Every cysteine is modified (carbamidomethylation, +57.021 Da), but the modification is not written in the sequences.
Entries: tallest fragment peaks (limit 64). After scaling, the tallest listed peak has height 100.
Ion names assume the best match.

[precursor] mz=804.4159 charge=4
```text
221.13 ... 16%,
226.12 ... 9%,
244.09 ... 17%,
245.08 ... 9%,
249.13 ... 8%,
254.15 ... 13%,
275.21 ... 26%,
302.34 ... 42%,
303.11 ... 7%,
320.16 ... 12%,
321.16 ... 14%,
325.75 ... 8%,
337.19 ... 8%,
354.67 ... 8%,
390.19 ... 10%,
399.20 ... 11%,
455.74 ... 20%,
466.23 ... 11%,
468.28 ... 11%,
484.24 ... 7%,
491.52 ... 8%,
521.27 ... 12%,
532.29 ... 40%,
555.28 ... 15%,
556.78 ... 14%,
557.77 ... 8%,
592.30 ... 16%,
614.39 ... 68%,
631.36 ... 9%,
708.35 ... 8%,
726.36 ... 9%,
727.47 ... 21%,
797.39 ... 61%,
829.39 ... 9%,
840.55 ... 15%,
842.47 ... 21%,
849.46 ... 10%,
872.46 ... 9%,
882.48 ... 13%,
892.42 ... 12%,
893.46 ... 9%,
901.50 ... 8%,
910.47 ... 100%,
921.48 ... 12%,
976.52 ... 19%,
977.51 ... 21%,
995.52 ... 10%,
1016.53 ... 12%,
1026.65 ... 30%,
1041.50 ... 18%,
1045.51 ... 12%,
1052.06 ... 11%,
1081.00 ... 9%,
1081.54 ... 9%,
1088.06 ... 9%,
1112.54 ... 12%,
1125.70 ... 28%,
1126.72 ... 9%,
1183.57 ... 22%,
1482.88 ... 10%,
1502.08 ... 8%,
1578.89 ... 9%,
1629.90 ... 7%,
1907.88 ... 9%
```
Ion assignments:
275.21	y(2)
614.39	y(5)
727.47	y(6)
840.55	y(7)
1026.65	y(9)
1482.88	y(13)
1016.53	y(18)(2+)
1052.06	y(19)(2+)
249.13	b(4)(2+)
726.36	b(7)
797.39	b(8)
399.20	b(8)(2+)
910.47	b(9)
455.74	b(9)(2+)
1041.50	b(10)
521.27	b(10)(2+)
1112.54	b(11)
556.78	b(11)(2+)
1183.57	b(12)
592.30	b(12)(2+)
708.35	b(7)-18
354.67	b(7)-18(2+)
390.19	b(8)-18(2+)
893.46	b(9)-17
882.48	a(9)
226.12	PQ internal
244.09	QD internal
245.08	DE internal
303.11	AAC internal
468.28	PLEK internal
Top hit: RPQDGATALMAACANGFDEIVSVLLPLEKK [strong, 90%]
Modified residues: only the fixed ones
Formula: C140H232N38O44S2
Calculated monoisotopic mass: 3213.6526 Da
Observed mass: 3213.634 Da

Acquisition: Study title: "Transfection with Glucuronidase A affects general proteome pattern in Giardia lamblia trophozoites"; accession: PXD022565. Organism: Giardia duodenalis assemblage B. Recorded for this sample: strain: WBC6; material: trophozoites; genotype: wild type (untransfected); medium: modified TYI-S-33. The digesting enzyme was trypsin. Mass spectrometer: Q Exactive HF. Fragmentation method: HCD.